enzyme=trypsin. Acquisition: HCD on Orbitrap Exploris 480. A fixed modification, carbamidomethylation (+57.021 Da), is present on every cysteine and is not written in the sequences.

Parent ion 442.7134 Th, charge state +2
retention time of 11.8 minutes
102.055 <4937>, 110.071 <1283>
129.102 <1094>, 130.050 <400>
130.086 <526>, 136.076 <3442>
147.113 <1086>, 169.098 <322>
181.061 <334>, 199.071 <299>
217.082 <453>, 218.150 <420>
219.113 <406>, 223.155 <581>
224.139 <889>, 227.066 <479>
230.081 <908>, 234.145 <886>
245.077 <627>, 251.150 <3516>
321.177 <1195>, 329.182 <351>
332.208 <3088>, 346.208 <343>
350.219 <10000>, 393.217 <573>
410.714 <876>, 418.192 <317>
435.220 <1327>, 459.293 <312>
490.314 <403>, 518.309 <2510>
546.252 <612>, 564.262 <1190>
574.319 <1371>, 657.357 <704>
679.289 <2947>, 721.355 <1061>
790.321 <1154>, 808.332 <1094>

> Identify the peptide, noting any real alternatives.
YM(ox)DKPSK
Probability correct: 0.99

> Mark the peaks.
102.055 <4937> n/a, 110.071 <1283> n/a
129.102 <1094> y1-H2O, 130.050 <400> n/a
130.086 <526> y1-NH3, 136.076 <3442> immonium Y
147.113 <1086> y1, 169.098 <322> n/a
181.061 <334> n/a, 199.071 <299> n/a
217.082 <453> n/a, 218.150 <420> n/a
219.113 <406> n/a, 223.155 <581> n/a
224.139 <889> n/a, 227.066 <479> n/a
230.081 <908> n/a, 234.145 <886> y2
245.077 <627> n/a, 251.150 <3516> n/a
321.177 <1195> n/a, 329.182 <351> n/a
332.208 <3088> n/a, 346.208 <343> n/a
350.219 <10000> n/a, 393.217 <573> n/a
410.714 <876> precursor-CH4SO++, 418.192 <317> n/a
435.220 <1327> n/a, 459.293 <312> y4
490.314 <403> n/a, 518.309 <2510> n/a
546.252 <612> n/a, 564.262 <1190> n/a
574.319 <1371> y5, 657.357 <704> y6-CH4SO
679.289 <2947> n/a, 721.355 <1061> y6
790.321 <1154> n/a, 808.332 <1094> n/a
Likely also present: HLVPAEDENSSK, 3+, precursor 442.55. Ions: 251.150: b2; 321.177: y3; 350.219: b3; 435.220: y4; 518.309: b5; 564.262: y5; 679.289: y6; 808.332: y7